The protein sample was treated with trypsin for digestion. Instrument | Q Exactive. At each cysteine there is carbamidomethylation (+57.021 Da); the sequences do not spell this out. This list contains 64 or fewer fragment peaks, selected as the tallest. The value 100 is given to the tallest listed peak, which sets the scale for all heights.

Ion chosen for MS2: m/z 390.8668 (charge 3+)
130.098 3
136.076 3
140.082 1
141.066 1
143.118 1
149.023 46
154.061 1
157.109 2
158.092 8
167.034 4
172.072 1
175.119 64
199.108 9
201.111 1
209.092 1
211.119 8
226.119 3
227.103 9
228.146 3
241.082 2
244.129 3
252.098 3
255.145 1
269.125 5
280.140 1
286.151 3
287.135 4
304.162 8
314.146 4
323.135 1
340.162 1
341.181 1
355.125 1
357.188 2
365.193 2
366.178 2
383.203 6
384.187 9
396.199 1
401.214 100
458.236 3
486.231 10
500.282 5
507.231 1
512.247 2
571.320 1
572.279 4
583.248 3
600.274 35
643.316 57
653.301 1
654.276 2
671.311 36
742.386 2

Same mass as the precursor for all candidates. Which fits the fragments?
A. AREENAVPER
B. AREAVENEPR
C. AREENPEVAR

A, which is AREENAVPER. For the b and y ions, the match counts are 11 for A, 5 for B and 6 for C.

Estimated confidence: 99%
Ions assigned: 157.109 is y1-H2O | 158.092 is y1-NH3 | 175.119 is y1 | 199.108 is internal PE-CO | 201.111 is y3 2+ | 209.092 is internal PE-H2O | 211.119 is b2-NH3 | 227.103 is internal PE | 228.146 is b2 | 286.151 is y2-H2O | 287.135 is y2-NH3 | 304.162 is y2 | 340.162 is b3-NH3 | 357.188 is b3 | 383.203 is y3-H2O | 384.187 is y3-NH3 | 401.214 is y3 | 458.236 is a4 | 486.231 is b4 | 500.282 is y4 | 571.320 is y5 | 572.279 is a5 | 583.248 is b5-NH3 | 600.274 is b5 | 643.316 is a6 | 653.301 is b6-H2O | 671.311 is b6